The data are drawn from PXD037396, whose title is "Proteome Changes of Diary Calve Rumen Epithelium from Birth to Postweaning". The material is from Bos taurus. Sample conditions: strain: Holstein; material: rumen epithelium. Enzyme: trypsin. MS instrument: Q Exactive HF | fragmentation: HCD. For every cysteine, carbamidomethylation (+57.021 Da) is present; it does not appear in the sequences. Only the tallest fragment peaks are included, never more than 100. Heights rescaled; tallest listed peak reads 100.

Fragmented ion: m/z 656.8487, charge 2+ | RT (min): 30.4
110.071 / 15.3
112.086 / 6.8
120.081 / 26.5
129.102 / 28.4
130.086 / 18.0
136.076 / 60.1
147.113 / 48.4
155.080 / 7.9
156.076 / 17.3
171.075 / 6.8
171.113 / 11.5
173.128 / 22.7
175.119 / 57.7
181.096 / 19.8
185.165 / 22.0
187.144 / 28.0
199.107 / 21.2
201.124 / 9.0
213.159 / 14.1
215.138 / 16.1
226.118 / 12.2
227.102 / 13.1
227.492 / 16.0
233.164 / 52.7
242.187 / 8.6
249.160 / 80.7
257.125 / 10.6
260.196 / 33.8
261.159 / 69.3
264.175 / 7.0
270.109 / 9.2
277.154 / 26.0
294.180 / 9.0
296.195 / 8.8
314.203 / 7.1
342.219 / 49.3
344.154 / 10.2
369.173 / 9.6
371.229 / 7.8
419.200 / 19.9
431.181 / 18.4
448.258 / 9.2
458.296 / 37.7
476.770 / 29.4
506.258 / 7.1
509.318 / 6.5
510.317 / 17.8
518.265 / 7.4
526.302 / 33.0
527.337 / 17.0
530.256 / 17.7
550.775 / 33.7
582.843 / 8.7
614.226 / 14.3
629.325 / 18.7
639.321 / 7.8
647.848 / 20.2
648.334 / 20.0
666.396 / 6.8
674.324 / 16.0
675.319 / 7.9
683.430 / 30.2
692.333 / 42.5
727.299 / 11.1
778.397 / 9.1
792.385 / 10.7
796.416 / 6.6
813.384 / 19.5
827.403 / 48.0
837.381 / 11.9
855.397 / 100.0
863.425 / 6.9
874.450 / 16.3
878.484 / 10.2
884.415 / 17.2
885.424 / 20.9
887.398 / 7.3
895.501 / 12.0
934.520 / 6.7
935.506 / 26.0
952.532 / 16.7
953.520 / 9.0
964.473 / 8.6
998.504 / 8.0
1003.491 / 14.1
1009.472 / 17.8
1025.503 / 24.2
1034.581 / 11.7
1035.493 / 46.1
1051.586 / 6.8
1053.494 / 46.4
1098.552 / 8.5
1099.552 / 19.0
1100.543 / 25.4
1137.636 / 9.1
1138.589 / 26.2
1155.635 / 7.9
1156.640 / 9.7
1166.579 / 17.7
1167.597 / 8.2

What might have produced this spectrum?
* RFDVSSYPTLK: 0.99

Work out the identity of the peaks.
855.40 (b7) | 136.08 (immonium Y) | 147.11 (y1) | 827.40 (a7) | 1053.49 (b9) | 1035.49 (b9-H2O) | 692.33 (b6) | 458.30 (y4) | 260.20 (y2) | 129.10 (y1-H2O) | 120.08 (immonium F) | 1138.59 (y10-H2O) | 1025.50 (a9) | 647.85 (prec-H2O++) | 648.33 (prec-NH3++) | 419.20 (b3) | 130.09 (y1-NH3) | 1166.58 (b10) | 674.32 (b6-H2O) | 837.38 (b7-H2O) | 778.40 (y7-NH3) | 242.19 (y2-H2O) | 518.27 (b4) | 112.09 (immonium R-NH3)
Likely co-fragmented peptide: YIATAYVVSSTH, 2+, precursor 656.33. Ions: 156.08 (y1) | 257.13 (y2) | 277.15 (b2) | 344.15 (y3) | 530.26 (y5) | 629.33 (y6) | 792.39 (y7) | 863.43 (y8) | 964.47 (y9)